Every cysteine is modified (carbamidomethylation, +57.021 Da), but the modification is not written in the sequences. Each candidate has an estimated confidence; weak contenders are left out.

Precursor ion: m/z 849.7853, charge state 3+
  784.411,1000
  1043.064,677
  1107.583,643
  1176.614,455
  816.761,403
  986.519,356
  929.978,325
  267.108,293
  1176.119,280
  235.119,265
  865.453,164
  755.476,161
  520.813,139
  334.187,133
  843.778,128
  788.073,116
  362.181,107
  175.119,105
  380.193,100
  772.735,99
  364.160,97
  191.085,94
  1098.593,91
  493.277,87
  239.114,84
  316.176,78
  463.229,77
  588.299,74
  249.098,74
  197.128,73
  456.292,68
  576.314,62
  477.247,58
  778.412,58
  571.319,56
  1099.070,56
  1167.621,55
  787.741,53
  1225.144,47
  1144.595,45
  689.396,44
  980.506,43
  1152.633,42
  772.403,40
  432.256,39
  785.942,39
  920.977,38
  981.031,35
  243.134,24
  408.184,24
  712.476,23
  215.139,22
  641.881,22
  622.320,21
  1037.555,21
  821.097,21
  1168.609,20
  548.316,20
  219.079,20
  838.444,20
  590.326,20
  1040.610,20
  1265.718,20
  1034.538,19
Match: VPHELIECWTLEERPLLGSLR - 99%
Monoisotopic mass: 2546.3315 Da
Backbone bonds with an ion: 13 of 20
From protein: BTB/POZ domain-containing protein KCTD18 (KCTD18, Q6PI47)
Species: Homo sapiens
Observed mass: 2546.334 Da
Identified fragments: 784.41 [y_19 3+], 1043.06 [y_17 2+], 1107.58 [y_18 2+], 1176.61 [y_19 2+ iso1], 816.76 [y_20 3+], 986.52 [y_16 2+], 929.98 [y_15 2+], 267.11 [internal-HE], 1176.12 [y_19 2+], 235.12 [internal-PH], 865.45 [y_14 2+], 755.48 [y_7], 520.81 [y_9 2+], 334.19 [b_3], 843.78 [p-H2O 3+], 362.18 [internal-HEL-H2O], 175.12 [y_1], 380.19 [internal-HEL], 364.16 [internal-PHE], 493.28 [internal-HELI], 239.11 [internal-HE-CO], 316.18 [b_3-H2O], 463.23 [b_4], 249.10 [internal-HE-H2O], 197.13 [b_2], 456.29 [y_8 2+], 576.31 [b_5], 477.25 [internal-PHEL], 1099.07 [y_18-NH3 2+], 689.40 [b_6], 1152.63 [y_10-NH3], 432.26 [y_4], 920.98 [y_15-H2O 2+], 243.13 [internal-EL], 215.14 [internal-TL], 641.88 [y_11 2+], 548.32 [a_5], 590.33 [internal-PHELI], 1040.61 [y_9], 1265.72 [y_11-NH3], 1034.54 [y_17-NH3 2+]

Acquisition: Sample source (organism): Homo sapiens. Sample details: strain: LoVo. The protease here was trypsin. Fragmentation | HCD.